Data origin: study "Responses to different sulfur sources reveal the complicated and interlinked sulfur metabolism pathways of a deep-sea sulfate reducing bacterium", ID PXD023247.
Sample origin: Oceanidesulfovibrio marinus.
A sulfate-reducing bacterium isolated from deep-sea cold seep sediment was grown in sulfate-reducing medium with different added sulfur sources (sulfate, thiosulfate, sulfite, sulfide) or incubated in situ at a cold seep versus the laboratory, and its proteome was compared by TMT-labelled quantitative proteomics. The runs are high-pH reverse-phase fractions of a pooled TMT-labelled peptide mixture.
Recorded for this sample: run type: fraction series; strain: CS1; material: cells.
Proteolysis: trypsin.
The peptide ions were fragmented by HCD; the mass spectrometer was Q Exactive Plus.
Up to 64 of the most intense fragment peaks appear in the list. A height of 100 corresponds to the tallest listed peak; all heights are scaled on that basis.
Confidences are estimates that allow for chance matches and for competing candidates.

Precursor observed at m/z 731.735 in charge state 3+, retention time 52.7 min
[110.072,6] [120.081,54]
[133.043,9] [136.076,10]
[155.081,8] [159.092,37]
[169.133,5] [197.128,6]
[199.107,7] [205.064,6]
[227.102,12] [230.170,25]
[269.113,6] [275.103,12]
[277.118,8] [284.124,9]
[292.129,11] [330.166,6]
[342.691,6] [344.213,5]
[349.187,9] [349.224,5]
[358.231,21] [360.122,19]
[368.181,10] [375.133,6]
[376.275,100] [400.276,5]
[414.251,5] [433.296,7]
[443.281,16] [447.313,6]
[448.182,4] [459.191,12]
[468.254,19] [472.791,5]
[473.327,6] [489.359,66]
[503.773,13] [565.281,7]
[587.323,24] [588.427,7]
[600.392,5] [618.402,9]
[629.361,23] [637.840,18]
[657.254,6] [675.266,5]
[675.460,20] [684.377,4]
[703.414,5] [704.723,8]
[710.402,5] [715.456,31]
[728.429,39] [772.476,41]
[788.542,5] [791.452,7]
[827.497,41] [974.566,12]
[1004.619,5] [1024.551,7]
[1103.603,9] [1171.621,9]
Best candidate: [TMT6plex]-NVWVVFENGM[Oxidation]GPELK[TMT6plex] (near certain)
Chemical formula: C95[13C]8H159N21[15N]2O27S; Monoisotopic mass: 2192.1706 Da; Observed mass: 2192.183 Da
Ions assigned:
m/z 120.081: immonium F
m/z 155.081: internal-GP
m/z 159.092: immonium W
m/z 199.107: internal-PE-CO
m/z 205.064: internal-GM[Oxidation]
m/z 227.102: internal-PE
m/z 230.170: tag ion
m/z 277.118: internal-FE
m/z 284.124: internal-GPE
m/z 344.213: b1+
m/z 349.224: y4-H2O++
m/z 358.231: y4++
m/z 376.275: y1+
m/z 443.281: b2+
m/z 448.182: internal-FENG
m/z 489.359: y2+
m/z 600.392: y3-H2O+
m/z 618.402: y3+
m/z 629.361: b3+
m/z 710.402: prec-CH4SO+++
m/z 715.456: y4+
m/z 728.429: b4+
m/z 772.476: y5+
m/z 827.497: b5+
m/z 974.566: b6+
m/z 1103.603: b7+